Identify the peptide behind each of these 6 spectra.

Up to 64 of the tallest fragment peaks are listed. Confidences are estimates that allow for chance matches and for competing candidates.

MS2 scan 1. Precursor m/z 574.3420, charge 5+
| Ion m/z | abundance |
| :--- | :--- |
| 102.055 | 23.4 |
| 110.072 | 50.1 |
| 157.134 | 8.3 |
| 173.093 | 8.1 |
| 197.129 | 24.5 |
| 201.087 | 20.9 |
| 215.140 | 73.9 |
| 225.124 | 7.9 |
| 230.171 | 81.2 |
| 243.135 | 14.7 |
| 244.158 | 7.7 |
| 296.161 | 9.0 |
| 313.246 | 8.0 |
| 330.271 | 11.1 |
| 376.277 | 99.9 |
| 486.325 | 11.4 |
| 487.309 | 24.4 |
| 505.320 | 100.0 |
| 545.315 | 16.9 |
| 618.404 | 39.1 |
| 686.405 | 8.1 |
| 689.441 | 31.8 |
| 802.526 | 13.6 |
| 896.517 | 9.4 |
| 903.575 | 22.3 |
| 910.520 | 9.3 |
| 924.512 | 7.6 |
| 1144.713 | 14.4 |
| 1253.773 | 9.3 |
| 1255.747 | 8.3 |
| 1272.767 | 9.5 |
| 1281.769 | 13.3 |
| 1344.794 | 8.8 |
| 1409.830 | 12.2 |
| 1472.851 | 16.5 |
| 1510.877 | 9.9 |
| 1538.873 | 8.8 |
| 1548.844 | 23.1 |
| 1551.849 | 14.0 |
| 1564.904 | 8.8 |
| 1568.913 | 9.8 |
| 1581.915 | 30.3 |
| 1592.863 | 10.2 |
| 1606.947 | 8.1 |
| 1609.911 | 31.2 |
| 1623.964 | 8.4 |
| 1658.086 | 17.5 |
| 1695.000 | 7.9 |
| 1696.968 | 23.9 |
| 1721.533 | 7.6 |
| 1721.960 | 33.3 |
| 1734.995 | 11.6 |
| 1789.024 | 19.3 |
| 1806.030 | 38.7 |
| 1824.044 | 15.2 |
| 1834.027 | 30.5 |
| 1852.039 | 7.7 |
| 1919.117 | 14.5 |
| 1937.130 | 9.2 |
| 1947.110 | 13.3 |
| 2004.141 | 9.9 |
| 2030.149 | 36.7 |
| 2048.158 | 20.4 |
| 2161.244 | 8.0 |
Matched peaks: y1 at 376.277; y2 at 505.320; y3 at 618.404; y4 at 689.441; y5 at 802.526; y6 at 903.575; y9 at 1281.769; b2 at 243.135; b12 at 1852.039; y2-H2O at 487.309; y2-H2O^2+ at 244.158; b2-H2O at 225.124; b3-H2O at 296.161; b6-H2O at 910.520; b10-H2O at 1568.913; b11-H2O at 1696.968; b12-H2O at 1834.027; b13-H2O at 1947.110; b14-H2O at 2048.158; b15-H2O at 2161.244; a1 at 102.055; a2 at 215.140; a12 at 1824.044; AT internal at 173.093; AE internal at 201.087; QK(+229.16) internal at 486.325; AEQK(+229.16) internal at 686.405; imm H at 110.072; whole tag at 230.171
Proposed sequence: ELAEQK(+229.16)ATEK(+229.16)QHITLALEK(+229.16) (0.99)

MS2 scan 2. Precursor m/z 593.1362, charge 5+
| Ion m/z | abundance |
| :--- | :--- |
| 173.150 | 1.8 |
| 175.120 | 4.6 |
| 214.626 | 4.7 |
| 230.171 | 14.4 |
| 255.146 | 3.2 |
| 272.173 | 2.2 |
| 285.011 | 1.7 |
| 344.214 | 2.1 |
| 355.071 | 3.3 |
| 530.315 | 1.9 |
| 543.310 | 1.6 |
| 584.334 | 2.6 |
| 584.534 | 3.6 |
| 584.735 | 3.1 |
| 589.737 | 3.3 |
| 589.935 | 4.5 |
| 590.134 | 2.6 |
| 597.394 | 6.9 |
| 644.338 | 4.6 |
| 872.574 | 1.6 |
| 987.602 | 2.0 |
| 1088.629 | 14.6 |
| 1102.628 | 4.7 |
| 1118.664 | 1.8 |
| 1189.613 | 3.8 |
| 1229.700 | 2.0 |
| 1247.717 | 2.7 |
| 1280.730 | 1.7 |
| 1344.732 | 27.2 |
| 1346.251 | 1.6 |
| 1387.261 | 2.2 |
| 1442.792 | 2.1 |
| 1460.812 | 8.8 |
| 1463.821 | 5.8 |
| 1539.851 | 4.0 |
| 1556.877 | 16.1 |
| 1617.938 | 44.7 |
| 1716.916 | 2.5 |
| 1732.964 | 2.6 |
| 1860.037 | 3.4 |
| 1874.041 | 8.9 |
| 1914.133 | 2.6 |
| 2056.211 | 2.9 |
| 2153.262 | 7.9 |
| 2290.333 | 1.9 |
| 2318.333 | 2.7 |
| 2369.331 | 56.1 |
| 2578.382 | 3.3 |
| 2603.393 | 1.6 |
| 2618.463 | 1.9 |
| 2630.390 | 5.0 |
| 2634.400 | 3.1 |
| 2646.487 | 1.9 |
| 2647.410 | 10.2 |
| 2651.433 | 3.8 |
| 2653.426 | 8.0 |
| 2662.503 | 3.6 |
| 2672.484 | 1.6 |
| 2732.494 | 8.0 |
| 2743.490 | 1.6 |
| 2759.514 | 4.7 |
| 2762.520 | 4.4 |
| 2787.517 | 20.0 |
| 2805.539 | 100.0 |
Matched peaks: y1 at 175.120; y2 at 272.173; y6 at 644.338; y8 at 1088.629; y11 at 1617.938; y12 at 1732.964; y18 at 2618.463; b1 at 344.214; b3 at 543.310; b5 at 987.602; b7 at 1229.700; b8 at 1344.732; b11 at 1874.041; b13 at 2318.333; y2-NH3 at 255.146; b17-H2O at 2672.484; a13 at 2290.333; prec-NH3^5+ at 589.737; N(+0.98)GK(+229.16) internal at 530.315; whole tag at 230.171; prec-NH3^5+ isotope at 589.935; prec-NH3^5+ 2nd isotope at 590.134
Proposed sequence: (+229.16)-NAQK(+229.16)SNQN(+0.98)GK(+229.16)DSK(+229.16)PSSTPR (0.90) / (+229.16)-NAQK(+229.16)SN(+0.98)QNGK(+229.16)DSK(+229.16)PSSTPR (0.05)

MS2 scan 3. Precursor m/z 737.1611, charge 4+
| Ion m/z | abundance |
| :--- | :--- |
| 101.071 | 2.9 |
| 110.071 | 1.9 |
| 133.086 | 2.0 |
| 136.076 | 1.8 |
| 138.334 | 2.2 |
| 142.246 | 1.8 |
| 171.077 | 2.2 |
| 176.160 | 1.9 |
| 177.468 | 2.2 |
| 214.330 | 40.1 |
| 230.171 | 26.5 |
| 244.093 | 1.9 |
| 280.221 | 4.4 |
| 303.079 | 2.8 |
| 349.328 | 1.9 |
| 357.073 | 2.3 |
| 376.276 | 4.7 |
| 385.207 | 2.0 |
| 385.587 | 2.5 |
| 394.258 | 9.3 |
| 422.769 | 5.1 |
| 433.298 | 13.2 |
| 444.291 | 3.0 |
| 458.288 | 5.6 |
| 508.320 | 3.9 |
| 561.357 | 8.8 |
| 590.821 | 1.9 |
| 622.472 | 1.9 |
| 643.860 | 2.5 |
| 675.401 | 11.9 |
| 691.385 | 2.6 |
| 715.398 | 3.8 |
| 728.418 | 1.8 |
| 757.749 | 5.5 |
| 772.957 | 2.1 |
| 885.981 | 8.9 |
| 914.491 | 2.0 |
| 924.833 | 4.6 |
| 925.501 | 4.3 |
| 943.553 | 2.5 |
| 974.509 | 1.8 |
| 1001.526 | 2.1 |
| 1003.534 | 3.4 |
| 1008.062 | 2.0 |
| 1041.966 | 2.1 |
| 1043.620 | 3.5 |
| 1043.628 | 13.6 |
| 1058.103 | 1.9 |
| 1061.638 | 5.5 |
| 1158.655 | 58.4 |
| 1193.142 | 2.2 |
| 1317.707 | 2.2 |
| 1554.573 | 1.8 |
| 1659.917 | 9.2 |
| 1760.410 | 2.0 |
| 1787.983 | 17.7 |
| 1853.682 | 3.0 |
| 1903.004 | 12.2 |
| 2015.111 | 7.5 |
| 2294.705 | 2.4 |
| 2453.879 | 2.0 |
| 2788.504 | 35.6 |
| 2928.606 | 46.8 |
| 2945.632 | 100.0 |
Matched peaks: y1 at 376.276; y2 at 433.298; y3 at 561.357; y4 at 675.401; y12 at 1659.917; y13 at 1787.983; y14 at 1903.004; b3^2+ at 394.258; b4^2+ at 422.769; b5^2+ at 458.288; b6 at 1043.628; b7 at 1158.655; b8^2+ at 643.860; b13 at 2015.111; b13^2+ at 1008.062; b14^3+ at 691.385; b16^3+ at 757.749; b17^2+ at 1193.142; y7-NH3 at 914.491; y13-NH3^2+ at 885.981; prec at 2945.632; GEG internal at 244.093; imm Q at 101.071; whole tag at 230.171
Proposed sequence: (+229.16)-K(+229.16)AEGAQN(+0.98)QGQK(+229.16)GEGAQNQGK(+229.16) (0.98)

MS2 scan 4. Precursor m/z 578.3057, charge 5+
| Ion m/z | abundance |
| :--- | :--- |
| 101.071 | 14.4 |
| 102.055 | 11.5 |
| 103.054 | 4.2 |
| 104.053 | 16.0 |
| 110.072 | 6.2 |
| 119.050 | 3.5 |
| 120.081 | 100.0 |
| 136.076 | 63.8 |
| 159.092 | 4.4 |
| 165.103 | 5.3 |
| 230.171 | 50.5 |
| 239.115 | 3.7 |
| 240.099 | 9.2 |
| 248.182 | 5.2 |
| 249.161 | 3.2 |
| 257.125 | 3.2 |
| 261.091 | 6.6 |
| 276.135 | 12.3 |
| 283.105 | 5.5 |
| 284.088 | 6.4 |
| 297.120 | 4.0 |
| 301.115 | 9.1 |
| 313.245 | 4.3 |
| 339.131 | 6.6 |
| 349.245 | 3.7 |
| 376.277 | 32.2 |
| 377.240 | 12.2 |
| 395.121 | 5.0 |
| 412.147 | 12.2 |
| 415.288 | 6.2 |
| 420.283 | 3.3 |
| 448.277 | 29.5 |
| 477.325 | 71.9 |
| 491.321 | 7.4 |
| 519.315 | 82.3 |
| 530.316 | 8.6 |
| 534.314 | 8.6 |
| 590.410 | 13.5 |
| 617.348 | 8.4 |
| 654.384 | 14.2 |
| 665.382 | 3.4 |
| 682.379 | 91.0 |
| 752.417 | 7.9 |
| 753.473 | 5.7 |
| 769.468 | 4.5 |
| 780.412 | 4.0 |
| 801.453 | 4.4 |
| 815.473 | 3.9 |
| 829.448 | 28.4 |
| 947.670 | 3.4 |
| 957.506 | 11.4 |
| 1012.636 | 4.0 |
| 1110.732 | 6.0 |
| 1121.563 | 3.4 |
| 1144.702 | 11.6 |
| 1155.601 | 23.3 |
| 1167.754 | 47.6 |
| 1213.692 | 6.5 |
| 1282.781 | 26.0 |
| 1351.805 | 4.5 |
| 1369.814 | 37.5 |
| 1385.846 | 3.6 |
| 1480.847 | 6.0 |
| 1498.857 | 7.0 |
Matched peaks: y1 at 376.277; y2 at 477.325; y3 at 590.410; y4 at 753.473; y5 at 1110.732; y6 at 1167.754; y7 at 1282.781; y8 at 1369.814; y9 at 1498.857; b1 at 377.240; b2 at 448.277; b3 at 519.315; b4 at 682.379; b5 at 829.448; b6 at 957.506; y8-H2O at 1351.805; y9-H2O at 1480.847; a1 at 349.245; a2 at 420.283; a3 at 491.321; a4 at 654.384; a5 at 801.453; QQ internal at 257.125; ME internal at 261.091; FQ internal at 276.135; QGD internal at 301.115; GK(+229.16) internal at 415.288; N(+0.98)GK(+229.16) internal at 530.316; SN(+0.98)GK(+229.16) internal at 617.348; imm Q at 101.071; imm E at 102.055; imm M at 104.053; imm F at 120.081; imm Y at 136.076; whole tag at 230.171
Proposed sequence: (+229.16)-FAAYFQQGDMESN(+0.98)GK(+229.16)YITK(+229.16) isolated at M+1 (0.90)

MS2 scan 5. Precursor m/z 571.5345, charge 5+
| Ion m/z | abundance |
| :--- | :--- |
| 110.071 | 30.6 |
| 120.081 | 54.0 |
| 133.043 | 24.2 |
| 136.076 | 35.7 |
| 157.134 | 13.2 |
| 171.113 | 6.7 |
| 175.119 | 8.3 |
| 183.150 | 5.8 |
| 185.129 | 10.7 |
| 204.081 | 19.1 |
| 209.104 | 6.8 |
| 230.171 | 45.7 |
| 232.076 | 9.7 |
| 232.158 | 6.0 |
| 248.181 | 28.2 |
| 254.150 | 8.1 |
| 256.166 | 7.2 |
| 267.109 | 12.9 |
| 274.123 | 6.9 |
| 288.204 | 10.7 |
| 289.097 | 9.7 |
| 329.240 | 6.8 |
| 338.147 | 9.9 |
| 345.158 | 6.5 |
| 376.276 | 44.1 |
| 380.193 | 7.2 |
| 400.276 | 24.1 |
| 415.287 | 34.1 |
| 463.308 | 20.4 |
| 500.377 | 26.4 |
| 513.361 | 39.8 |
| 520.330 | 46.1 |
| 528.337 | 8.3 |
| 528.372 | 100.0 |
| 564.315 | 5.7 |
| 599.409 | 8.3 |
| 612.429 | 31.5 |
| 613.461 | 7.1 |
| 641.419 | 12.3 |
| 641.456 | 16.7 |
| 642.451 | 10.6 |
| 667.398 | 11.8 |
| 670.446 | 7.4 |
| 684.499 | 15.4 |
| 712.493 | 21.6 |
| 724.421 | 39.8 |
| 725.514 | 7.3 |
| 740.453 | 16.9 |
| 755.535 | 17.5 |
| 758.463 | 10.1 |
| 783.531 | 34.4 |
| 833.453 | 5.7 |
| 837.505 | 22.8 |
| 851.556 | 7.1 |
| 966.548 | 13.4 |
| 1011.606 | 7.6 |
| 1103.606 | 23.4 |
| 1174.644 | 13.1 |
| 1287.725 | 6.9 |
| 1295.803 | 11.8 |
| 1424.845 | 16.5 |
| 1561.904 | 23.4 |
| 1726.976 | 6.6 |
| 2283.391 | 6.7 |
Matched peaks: y1 at 376.276; y2 at 463.308; y2^2+ at 232.158; y3 at 520.330; y4 at 667.398; y5 at 724.421; y6 at 837.505; y7 at 966.548; y8 at 1103.606; y9 at 1174.644; y10 at 1287.725; y15 at 1726.976; b2 at 415.287; b3 at 528.372; b4 at 641.456; b5 at 712.493; b6 at 783.531; a3 at 500.377; a4 at 613.461; a5 at 684.499; a6 at 755.535; IA-CO internal at 157.134; GL internal at 171.113; IA internal at 185.129; C(+57.02)A-CO internal at 204.081; AH internal at 209.104; C(+57.02)A internal at 232.076; IAA internal at 256.166; HE internal at 267.109; IC(+57.02) internal at 274.123; C(+57.02)AG internal at 289.097; AHE internal at 338.147; AIC(+57.02) internal at 345.158; HEI internal at 380.193; imm H at 110.071; imm F at 120.081; imm C(cam) at 133.043; whole tag at 230.171
Proposed sequence: K(+229.16)GLIAAIC(+57.02)AGPTALLAHEIGFGSK(+229.16) (0.85) / (+229.16)-KGLIAAIC(+57.02)AGPTALLAHEIGFGSK(+229.16) (0.10)

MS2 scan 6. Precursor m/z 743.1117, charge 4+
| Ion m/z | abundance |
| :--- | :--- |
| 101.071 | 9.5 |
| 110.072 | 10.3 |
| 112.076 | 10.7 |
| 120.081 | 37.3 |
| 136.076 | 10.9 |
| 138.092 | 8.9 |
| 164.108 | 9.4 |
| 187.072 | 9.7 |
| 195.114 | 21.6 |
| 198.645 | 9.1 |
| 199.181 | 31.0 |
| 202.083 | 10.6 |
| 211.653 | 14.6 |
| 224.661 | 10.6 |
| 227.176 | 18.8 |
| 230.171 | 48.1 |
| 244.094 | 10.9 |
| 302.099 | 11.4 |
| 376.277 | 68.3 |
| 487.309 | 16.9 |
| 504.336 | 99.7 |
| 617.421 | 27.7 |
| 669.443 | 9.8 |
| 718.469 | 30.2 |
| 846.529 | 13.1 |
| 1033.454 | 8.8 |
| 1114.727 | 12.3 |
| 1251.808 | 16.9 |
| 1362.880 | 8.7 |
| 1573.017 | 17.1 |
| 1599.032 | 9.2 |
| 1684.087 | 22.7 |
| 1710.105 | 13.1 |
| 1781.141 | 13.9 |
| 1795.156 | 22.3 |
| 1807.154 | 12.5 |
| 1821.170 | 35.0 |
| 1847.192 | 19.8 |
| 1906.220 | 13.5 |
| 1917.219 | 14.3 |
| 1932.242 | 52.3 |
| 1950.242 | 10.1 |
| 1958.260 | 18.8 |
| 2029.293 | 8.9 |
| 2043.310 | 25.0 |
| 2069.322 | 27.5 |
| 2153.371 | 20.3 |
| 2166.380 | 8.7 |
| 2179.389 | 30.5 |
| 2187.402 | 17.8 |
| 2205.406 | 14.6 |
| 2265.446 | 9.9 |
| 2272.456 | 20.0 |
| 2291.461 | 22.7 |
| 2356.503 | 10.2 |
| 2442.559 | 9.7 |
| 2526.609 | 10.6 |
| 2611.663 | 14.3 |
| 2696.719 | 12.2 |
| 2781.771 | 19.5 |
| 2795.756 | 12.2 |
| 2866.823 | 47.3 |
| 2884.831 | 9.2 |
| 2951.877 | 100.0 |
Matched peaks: y1 at 376.277; y2 at 504.336; y3 at 617.421; y4 at 718.469; y5 at 846.529; b2 at 227.176; b9 at 1033.454; y2-NH3 at 487.309; a2 at 199.181; GDA internal at 244.094; EDG internal at 302.099; imm Q at 101.071; imm F at 120.081; whole tag at 230.171
Proposed sequence: LLEDGEDFNLGDALDSSNSMQTIQK(+229.16) (0.90)

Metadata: Sample origin: Homo sapiens. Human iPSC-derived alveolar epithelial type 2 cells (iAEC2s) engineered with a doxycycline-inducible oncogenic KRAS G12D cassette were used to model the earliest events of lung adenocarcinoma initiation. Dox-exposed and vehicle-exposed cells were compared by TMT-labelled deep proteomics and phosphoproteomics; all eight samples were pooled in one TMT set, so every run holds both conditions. Protease used: trypsin. Spectra were acquired on Q Exactive HF-X. Note that fragments of known charge are reported as if singly charged.